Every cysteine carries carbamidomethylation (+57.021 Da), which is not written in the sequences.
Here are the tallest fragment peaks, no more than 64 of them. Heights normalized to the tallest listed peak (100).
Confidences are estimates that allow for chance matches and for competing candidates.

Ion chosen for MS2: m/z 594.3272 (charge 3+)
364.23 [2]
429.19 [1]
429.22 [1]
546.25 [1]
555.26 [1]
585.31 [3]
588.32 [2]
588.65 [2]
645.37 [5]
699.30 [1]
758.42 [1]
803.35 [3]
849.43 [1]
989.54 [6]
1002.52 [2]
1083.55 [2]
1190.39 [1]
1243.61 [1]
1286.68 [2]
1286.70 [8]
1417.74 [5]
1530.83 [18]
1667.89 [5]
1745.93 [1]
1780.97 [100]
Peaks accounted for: {"1286.70": "y10", "1417.74": "y11", "1530.83": "y12", "1667.89": "y13", "364.23": "b3", "588.32": "parent-H2O+++", "588.65": "parent-NH3+++", "1780.97": "parent"}
Candidate sequences:
1. LHLMPEGK(+86.04)HNLHLR | outside chance, 35%
2. other | favoured, 65%
Neutral mass: 1779.960 Da

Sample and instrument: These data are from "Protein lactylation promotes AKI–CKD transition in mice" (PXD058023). The biological source of the sample is Mus musculus. The sample: material: kidney. Digest: trypsin. Data acquired on timsTOF Pro. Fragment peaks have been charge-reduced to 1+ wherever their charge could be determined.